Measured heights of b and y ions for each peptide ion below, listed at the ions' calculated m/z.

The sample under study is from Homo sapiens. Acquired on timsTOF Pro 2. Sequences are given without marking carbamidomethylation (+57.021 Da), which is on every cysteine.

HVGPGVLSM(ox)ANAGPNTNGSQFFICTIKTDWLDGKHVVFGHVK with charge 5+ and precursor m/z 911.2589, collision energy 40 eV
374.21 / 24 <b8^2>
447.73 / 66 <b9^2>
448.23 / 55 <b5>
483.25 / 59 <b10^2>
540.27 / 26 <b11^2>
547.30 / 38 <b6>
575.79 / 100 <b12^2>
604.30 / 72 <b13^2>
709.85 / 92 <b15^2>
747.41 / 48 <b8>
760.37 / 45 <b16^2>
894.45 / 50 <b9>
965.49 / 56 <b10>
1079.53 / 40 <b11>
1120.59 / 21 <y19^2>
1150.57 / 28 <b12>
1207.59 / 34 <b13>
1250.66 / 25 <y21^2>

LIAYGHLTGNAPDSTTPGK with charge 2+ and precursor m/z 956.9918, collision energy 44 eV
147.11 / 6 <y1>
301.19 / 100 <y3>
402.23 / 40 <y4>
590.31 / 42 <y6>
655.36 / 43 <b6>
768.44 / 42 <b7>
802.39 / 64 <y8>
987.47 / 25 <y10>
1044.50 / 20 <y11>
1111.59 / 28 <b11>
1145.54 / 20 <y12>
1452.71 / 41 <y15>

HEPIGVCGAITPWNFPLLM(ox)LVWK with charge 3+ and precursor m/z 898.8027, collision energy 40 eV
267.11 / 28 <b2>
273.18 / 34 <y4^2>
333.19 / 21 <y2>
432.26 / 33 <y3>
461.22 / 40 <b9^2>
477.25 / 30 <b4>
508.30 / 79 <y8^2>
517.76 / 28 <b10^2>
534.27 / 31 <b5>
545.34 / 33 <y4>
568.28 / 100 <b11^2>
581.84 / 29 <y9^2>
633.34 / 28 <b6>
692.38 / 36 <y5>
709.85 / 44 <b13^2>
766.87 / 38 <b14^2>
780.43 / 78 <y12^2>
793.37 / 34 <b7>
805.46 / 29 <y6>
830.95 / 24 <y13^2>
840.40 / 24 <b15^2>
850.39 / 29 <b8>
887.49 / 26 <y14^2>
888.93 / 35 <b16^2>
918.55 / 18 <y7>
921.42 / 41 <b9>
951.52 / 3 <y16^2>
1015.60 / 44 <y8>
1034.51 / 45 <b10>
1081.07 / 19 <y18^2>
1132.07 / 31 <b20^2>
1135.56 / 72 <b11>
1162.67 / 12 <y9>
1232.61 / 24 <b12>
1274.65 / 11 <b22^2>
1276.71 / 20 <y10>
1418.69 / 22 <b13>
1462.79 / 7 <y11>
1559.84 / 55 <y12>

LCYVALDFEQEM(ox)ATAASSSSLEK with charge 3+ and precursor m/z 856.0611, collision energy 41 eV
274.12 / 8 <b2>
437.19 / 50 <b3>
476.27 / 45 <y4>
536.25 / 44 <b4>
563.30 / 80 <y5>
607.29 / 53 <b5>
720.37 / 42 <b6>
737.37 / 66 <y7>
808.40 / 100 <y8>
835.40 / 52 <b7>
879.44 / 48 <y9>
980.49 / 60 <y10>
1015.96 / 24 <y19^2>
1051.53 / 47 <y11>
1111.51 / 43 <b9>
1147.03 / 69 <y21^2>
1198.56 / 57 <y12>
1584.71 / 43 <y15>

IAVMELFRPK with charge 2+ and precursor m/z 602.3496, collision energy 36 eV
244.17 / 32 <y2>
284.20 / 19 <b3>
400.27 / 75 <y3>
544.28 / 22 <b5>
547.34 / 46 <y4>
657.36 / 10 <b6>
660.42 / 81 <y5>
789.46 / 84 <y6>
920.50 / 100 <y7>
960.53 / 13 <b8>
1019.57 / 76 <y8>
1090.61 / 62 <y9>

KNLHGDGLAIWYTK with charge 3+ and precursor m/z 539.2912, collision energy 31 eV
510.29 / 98 <b10^2>
597.30 / 37 <y4>
710.39 / 67 <y5>
722.36 / 50 <b7>
781.42 / 20 <y6>
835.44 / 100 <b8>
906.48 / 75 <b9>

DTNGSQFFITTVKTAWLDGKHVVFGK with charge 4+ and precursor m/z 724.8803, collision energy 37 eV
217.08 / 100 <b2>
331.12 / 53 <b3>
436.26 / 73 <y8^2>
450.27 / 19 <y4>
643.36 / 72 <y11^2>
686.40 / 37 <y6>
793.45 / 95 <y14^2>
842.98 / 69 <y15^2>
871.51 / 47 <y8>
893.50 / 56 <y16^2>
944.03 / 71 <y17^2>
986.54 / 32 <y9>
1074.10 / 69 <y19^2>
1099.63 / 43 <y10>
1147.64 / 54 <y20^2>

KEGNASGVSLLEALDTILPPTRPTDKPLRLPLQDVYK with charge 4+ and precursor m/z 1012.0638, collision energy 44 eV
409.24 / 23 <y3>
415.70 / 16 <b9^2>
500.25 / 51 <b5>
628.83 / 41 <b13^2>
735.45 / 100 <y12^2>
743.37 / 28 <b8>
765.41 / 33 <y6>
793.41 / 35 <b16^2>
830.40 / 27 <b9>
862.47 / 32 <y7>
1056.57 / 19 <b11>
1117.64 / 50 <y19^2>
1174.18 / 27 <y20^2>
1230.72 / 36 <y21^2>
1256.65 / 29 <b13>
1288.68 / 54 <b25^2>
1585.81 / 4 <b16>
1698.89 / 13 <b17>

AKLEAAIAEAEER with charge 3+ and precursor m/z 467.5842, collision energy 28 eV
257.16 / 18 <b5^2>
304.16 / 47 <y2>
313.22 / 6 <b3>
433.20 / 38 <y3>
442.27 / 14 <b4>
504.24 / 66 <y4>
513.30 / 37 <b5>
584.34 / 75 <b6>
633.28 / 65 <y5>
697.42 / 39 <b7>
704.32 / 100 <y6>
768.46 / 9 <b8>
817.41 / 11 <y7>
888.44 / 6 <y8>
897.50 / 10 <b9>
959.48 / 15 <y9>

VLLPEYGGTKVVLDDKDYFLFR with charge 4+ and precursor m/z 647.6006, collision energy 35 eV
423.30 / 32 <b4>
435.27 / 52 <y3>
494.77 / 34 <y7^2>
552.28 / 100 <y8^2>
582.34 / 40 <y4>
666.34 / 53 <y10^2>
715.87 / 46 <y11^2>
745.40 / 57 <y5>
829.45 / 60 <b8>
829.45 / 65 <y13^2>
860.43 / 39 <y6>
908.49 / 52 <y15^2>
937.00 / 52 <y16^2>
988.53 / 24 <y7>
1018.53 / 48 <y17^2>
1083.05 / 60 <y18^2>
1103.55 / 25 <y8>
1131.58 / 36 <y19^2>
1218.58 / 26 <y9>
1529.80 / 45 <y12>

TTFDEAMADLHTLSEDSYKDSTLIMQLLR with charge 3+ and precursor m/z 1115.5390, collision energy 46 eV
665.28 / 29 <b6>
773.47 / 47 <y6>
796.32 / 68 <b7>
867.36 / 66 <b8>
949.98 / 62 <y16^2>
1057.05 / 100 <y18^2>
1074.63 / 62 <y9>
1182.12 / 78 <y20^2>
1189.66 / 38 <y10>
1275.15 / 73 <y22^2>
1440.71 / 35 <y25^2>

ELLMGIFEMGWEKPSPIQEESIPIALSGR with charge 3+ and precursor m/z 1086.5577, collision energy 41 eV
356.22 / 68 <b3>
357.22 / 100 <y7^2>
432.26 / 63 <y4>
544.28 / 61 <b5>
650.35 / 82 <y12^2>
657.36 / 22 <b6>
713.43 / 66 <y7>
755.42 / 87 <y14^2>
804.43 / 39 <b7>
847.46 / 86 <y16^2>
911.51 / 98 <y17^2>
913.55 / 19 <y9>
933.48 / 57 <b8>
1044.02 / 73 <b18^2>
1064.52 / 17 <b9>
1069.07 / 56 <y19^2>
1097.58 / 64 <y20^2>
1121.54 / 77 <b10>
1171.63 / 55 <y11>
1173.06 / 56 <b20^2>
1216.58 / 79 <b21^2>
1227.62 / 79 <y22^2>
1273.12 / 46 <b22^2>
1299.69 / 56 <y12>
1301.15 / 49 <y23^2>
1307.62 / 34 <b11>
1357.70 / 78 <y24^2>
1386.21 / 96 <y25^2>
1661.81 / 22 <b14>

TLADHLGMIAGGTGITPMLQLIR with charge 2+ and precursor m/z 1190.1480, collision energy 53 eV
401.20 / 85 <b4>
529.35 / 100 <y4>
651.35 / 50 <b6>
839.41 / 51 <b8>
1023.53 / 42 <b10>
1084.65 / 71 <y9>
1671.93 / 10 <y16>

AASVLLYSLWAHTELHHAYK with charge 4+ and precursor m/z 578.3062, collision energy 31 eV
310.18 / 73 <y2>
329.18 / 73 <b4>
499.76 / 65 <y8^2>
518.27 / 70 <y4>
696.84 / 71 <y11^2>
796.90 / 81 <y13^2>
878.43 / 100 <y14^2>
897.46 / 46 <y7>
934.98 / 70 <y15^2>
991.52 / 25 <y16^2>
998.51 / 26 <y8>
1206.60 / 42 <y10>